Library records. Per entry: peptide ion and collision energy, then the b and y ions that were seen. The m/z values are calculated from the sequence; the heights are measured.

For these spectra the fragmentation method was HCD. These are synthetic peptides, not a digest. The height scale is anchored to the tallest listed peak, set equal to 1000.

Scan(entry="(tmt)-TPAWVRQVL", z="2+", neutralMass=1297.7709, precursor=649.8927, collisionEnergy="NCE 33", mzs=[132.102, 231.170, 331.218, 359.229, 470.782, 484.787, 499.308, 515.330, 534.811, 584.345, 614.398, 685.387, 784.456, 800.478, 871.515, 940.557, 968.568], intensities=[30, 50, 1000, 30, 370, 30, 110, 40, 200, 380, 60, 260, 130, 50, 40, 10, 790], assignment=["y(1)", "y(2)", "b(1)", "y(3)", "b(6)++", "y(8)++", "b(3)", "y(4)", "b(7)++", "b(8)++", "y(5)", "b(4)", "b(5)", "y(6)", "y(7)", "b(6)", "y(8)"])

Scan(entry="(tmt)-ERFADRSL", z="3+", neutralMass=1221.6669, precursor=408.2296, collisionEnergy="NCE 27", mzs=[132.102, 219.134, 258.161, 331.695, 354.687, 359.213, 367.213, 375.235, 424.727, 432.738, 490.262, 502.777, 561.299, 708.367], intensities=[146, 135, 832, 67, 67, 236, 146, 528, 1000, 292, 562, 34, 596, 315], assignment=["y(1)", "y(2)", "b(2)++", "b(3)++", "y(6)++", "b(1)", "b(4)++", "y(3)", "b(5)++", "y(7)++", "y(4)", "b(6)++", "y(5)", "y(6)"])

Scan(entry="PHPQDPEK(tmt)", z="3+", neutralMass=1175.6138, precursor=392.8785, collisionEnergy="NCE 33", mzs=[230.619, 235.119, 288.132, 301.689, 332.172, 376.276, 460.230, 471.758, 505.318, 575.257, 602.371, 717.398], intensities=[70, 1000, 160, 450, 40, 990, 70, 20, 570, 300, 370, 20], assignment=["b(4)++", "b(2)", "b(5)++", "y(3)++", "b(3)", "y(1)", "b(4)", "y(6)++", "y(2)", "b(5)", "y(3)", "y(4)"])

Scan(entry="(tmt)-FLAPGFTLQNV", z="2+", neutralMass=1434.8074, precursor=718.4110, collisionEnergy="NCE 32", mzs=[118.086, 232.129, 360.188, 377.239, 473.272, 490.323, 561.360, 658.413, 715.434, 862.502, 875.462, 963.550, 1076.634, 1204.693], intensities=[30, 160, 80, 70, 200, 200, 1000, 10, 230, 320, 40, 420, 180, 90], assignment=["y(1)", "y(2)", "y(3)", "b(1)", "y(4)", "b(2)", "b(3)", "b(4)", "b(5)", "b(6)", "y(8)", "b(7)", "b(8)", "b(9)"])

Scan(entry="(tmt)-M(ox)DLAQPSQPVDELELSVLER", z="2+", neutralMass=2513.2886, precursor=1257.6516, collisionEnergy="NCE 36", mzs=[175.119, 304.162, 377.206, 417.246, 492.233, 516.314, 603.346, 605.317, 676.354, 716.430, 804.412, 845.473, 958.557, 988.497, 1087.599, 1116.556, 1202.626, 1301.695, 1398.747, 1526.806, 1613.838, 1669.830, 1710.891, 1838.949, 1909.987, 1911.957], intensities=[636, 91, 164, 182, 563, 164, 273, 382, 473, 582, 764, 182, 345, 55, 1000, 109, 182, 55, 691, 55, 91, 18, 691, 36, 36, 73], assignment=["y(1)", "y(2)", "b(1)", "y(3)", "b(2)", "y(4)", "y(5)", "b(3)", "b(4)", "y(6)", "b(5)", "y(7)", "y(8)", "b(7)", "y(9)", "b(8)", "y(10)", "y(11)", "y(12)", "y(13)", "y(14)", "b(13)", "y(15)", "y(16)", "y(17)", "b(15)"])

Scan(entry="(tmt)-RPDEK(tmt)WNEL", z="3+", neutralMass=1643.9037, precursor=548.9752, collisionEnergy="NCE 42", mzs=[132.102, 193.639, 242.166, 261.145, 299.679, 364.200, 375.187, 386.271, 483.324, 542.829, 598.351, 630.327, 635.869, 692.891, 727.394, 757.412, 918.525, 1047.567, 1259.647], intensities=[120, 150, 10, 10, 1000, 140, 10, 180, 30, 80, 180, 20, 30, 40, 110, 10, 20, 30, 30], assignment=["y(1)", "b(1)++", "b(2)++", "y(2)", "b(3)++", "b(4)++", "y(3)", "b(1)", "b(2)", "b(5)++", "b(3)", "y(8)++", "b(6)++", "b(7)++", "b(4)", "b(8)++", "y(5)", "y(6)", "y(8)"])

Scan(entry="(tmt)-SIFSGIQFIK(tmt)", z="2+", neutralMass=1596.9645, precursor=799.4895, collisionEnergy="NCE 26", mzs=[317.202, 376.276, 430.286, 489.360, 577.355, 636.428, 664.387, 721.408, 764.487, 834.492, 877.571, 934.592, 962.551, 1021.624, 1109.619, 1168.693, 1222.703, 1281.777], intensities=[330, 1000, 620, 330, 530, 360, 370, 240, 580, 540, 100, 380, 410, 540, 380, 610, 600, 230], assignment=["b(1)", "y(1)", "b(2)", "y(2)", "b(3)", "y(3)", "b(4)", "b(5)", "y(4)", "b(6)", "y(5)", "y(6)", "b(7)", "y(7)", "b(8)", "y(8)", "b(9)", "y(9)"])

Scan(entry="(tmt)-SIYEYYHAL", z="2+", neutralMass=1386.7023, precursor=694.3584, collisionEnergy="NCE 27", mzs=[203.139, 317.202, 340.198, 430.286, 503.261, 593.293, 628.811, 666.325, 722.392, 885.456, 958.430, 1048.519, 1185.578], intensities=[20, 10, 260, 30, 40, 1000, 740, 40, 160, 300, 10, 620, 10], assignment=["y(2)", "b(1)", "y(3)", "b(2)", "y(4)", "b(7)++", "b(8)++", "y(5)", "b(4)", "b(5)", "y(7)", "b(6)", "b(7)"])

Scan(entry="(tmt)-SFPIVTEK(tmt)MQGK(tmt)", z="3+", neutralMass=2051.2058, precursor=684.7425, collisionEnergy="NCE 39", mzs=[317.202, 376.276, 433.297, 464.271, 525.331, 561.356, 589.852, 640.376, 674.407, 680.916, 689.910, 692.396, 746.452, 773.476, 794.978, 810.465, 868.513, 874.524, 1003.566, 1049.654, 1279.744, 1378.813], intensities=[960, 370, 400, 1000, 320, 330, 100, 310, 350, 220, 260, 340, 130, 240, 810, 110, 210, 90, 80, 50, 70, 40], assignment=["b(1)", "y(1)", "y(2)", "b(2)", "y(5)++", "y(3)", "y(6)++", "y(7)++", "b(4)", "b(8)++", "y(8)++", "y(4)", "y(9)++", "b(5)", "y(10)++", "b(10)++", "y(11)++", "b(6)", "b(7)", "y(5)", "y(7)", "y(8)"])

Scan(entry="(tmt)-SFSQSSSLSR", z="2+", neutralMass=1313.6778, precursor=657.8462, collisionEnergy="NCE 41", mzs=[175.119, 262.151, 317.202, 375.235, 462.267, 464.271, 549.299, 551.303, 636.331, 679.361, 764.390, 766.393, 851.422, 853.425, 940.457, 998.490, 1053.541], intensities=[1000, 150, 520, 80, 120, 380, 120, 400, 190, 480, 110, 330, 320, 320, 440, 260, 70], assignment=["y(1)", "y(2)", "b(1)", "y(3)", "y(4)", "b(2)", "y(5)", "b(3)", "y(6)", "b(4)", "y(7)", "b(5)", "y(8)", "b(6)", "b(7)", "y(9)", "b(8)"])

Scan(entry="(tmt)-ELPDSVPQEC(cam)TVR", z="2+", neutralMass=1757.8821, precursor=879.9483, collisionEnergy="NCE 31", mzs=[175.119, 274.187, 359.213, 375.235, 472.297, 535.266, 569.350, 644.304, 664.308, 684.377, 700.846, 771.409, 870.477, 889.420, 988.488, 1075.520, 1095.588, 1190.547, 1224.631, 1287.600, 1400.684, 1485.709, 1584.778], intensities=[140, 20, 680, 10, 900, 160, 10, 30, 10, 550, 50, 140, 600, 510, 50, 590, 30, 50, 70, 1000, 230, 10, 60], assignment=["y(1)", "y(2)", "b(1)", "y(3)", "b(2)", "y(4)", "b(3)", "y(11)++", "y(5)", "b(4)", "y(12)++", "b(5)", "b(6)", "y(7)", "y(8)", "y(9)", "b(8)", "y(10)", "b(9)", "y(11)", "y(12)", "b(11)", "b(12)"])

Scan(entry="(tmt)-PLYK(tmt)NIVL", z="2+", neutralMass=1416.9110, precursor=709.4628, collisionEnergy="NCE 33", mzs=[231.170, 440.307, 480.818, 537.839, 594.381, 603.370, 643.915, 815.555, 960.628, 978.619, 1091.703], intensities=[30, 100, 120, 330, 880, 70, 1000, 60, 20, 70, 20], assignment=["y(2)", "b(2)", "b(4)++", "b(5)++", "b(6)++", "b(3)", "b(7)++", "y(5)", "b(4)", "y(6)", "y(7)"])